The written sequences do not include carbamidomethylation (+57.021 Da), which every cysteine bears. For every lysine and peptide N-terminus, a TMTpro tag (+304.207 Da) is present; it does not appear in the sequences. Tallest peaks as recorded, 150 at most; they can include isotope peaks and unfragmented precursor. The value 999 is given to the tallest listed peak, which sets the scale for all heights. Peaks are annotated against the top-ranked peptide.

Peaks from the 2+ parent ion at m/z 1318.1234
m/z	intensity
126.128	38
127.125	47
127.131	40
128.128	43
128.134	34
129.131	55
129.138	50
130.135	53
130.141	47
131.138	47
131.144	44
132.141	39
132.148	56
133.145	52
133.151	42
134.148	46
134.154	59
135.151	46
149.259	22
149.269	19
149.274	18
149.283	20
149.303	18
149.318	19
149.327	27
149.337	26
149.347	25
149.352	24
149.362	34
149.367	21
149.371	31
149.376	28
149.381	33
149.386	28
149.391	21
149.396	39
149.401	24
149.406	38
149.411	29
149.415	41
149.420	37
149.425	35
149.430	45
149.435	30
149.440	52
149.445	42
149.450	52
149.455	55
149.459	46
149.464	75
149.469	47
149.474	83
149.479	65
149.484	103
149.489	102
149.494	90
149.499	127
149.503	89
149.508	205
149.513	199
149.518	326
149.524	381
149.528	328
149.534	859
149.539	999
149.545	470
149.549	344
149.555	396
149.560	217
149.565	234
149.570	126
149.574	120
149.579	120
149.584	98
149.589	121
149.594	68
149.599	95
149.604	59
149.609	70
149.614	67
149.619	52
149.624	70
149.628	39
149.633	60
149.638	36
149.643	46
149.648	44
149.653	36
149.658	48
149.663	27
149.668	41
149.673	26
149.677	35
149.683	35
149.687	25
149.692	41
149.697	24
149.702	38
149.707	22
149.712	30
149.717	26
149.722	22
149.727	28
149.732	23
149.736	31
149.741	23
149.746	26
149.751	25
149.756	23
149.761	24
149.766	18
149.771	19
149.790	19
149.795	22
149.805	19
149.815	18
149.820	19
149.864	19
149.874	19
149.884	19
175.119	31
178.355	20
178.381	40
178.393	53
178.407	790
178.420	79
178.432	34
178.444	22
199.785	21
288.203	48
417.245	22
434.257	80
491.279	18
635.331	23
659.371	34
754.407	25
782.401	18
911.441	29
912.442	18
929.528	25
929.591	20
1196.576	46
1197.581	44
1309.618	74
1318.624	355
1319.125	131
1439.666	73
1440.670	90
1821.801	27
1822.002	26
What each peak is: 175.12 y1; 288.20 y2; 417.25 y3; 659.37 y5; 1439.67 y13; 434.26 b1; 491.28 b2; 635.33 b4; 782.40 b5; 911.44 b6; 1196.58 b9; 754.41 a5; 1309.62 precursor-NH3^2+; 126.13 tag reporter; 127.13 tag reporter; 127.13 tag reporter; 128.13 tag reporter; 128.13 tag reporter; 129.13 tag reporter; 129.14 tag reporter; 130.14 tag reporter; 130.14 tag reporter; 131.14 tag reporter; 131.14 tag reporter; 132.14 tag reporter; 132.15 tag reporter; 133.15 tag reporter; 133.15 tag reporter; 134.15 tag reporter; 134.15 tag reporter; 135.15 tag reporter; 912.44 b6 13C; 1197.58 b9 13C; 1440.67 y13 13C
Plausible peptides: {"EGSGFEGLDSSTASSMELEELR": "fairly confident, 90%"}
Modifications: only the fixed ones; Formula: C103[13C]7H176N26[15N]2O44S; Calculated monoisotopic mass: 2634.2291 Da; Bond coverage: 10 of 21; Protein: Golgin subfamily A member 5 (GOLGA5, Q8TBA6); Position in protein: 451-472; Stretches of unproven order: S3-G4, G7-D9, S10-E17, L18-E19

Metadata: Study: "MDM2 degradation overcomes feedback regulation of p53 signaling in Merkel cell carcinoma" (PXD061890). The biological source of the sample is Homo sapiens. Protein digestion was performed with trypsin. The mass spectrometer used was Orbitrap Fusion Lumos, with HCD as the fragmentation method.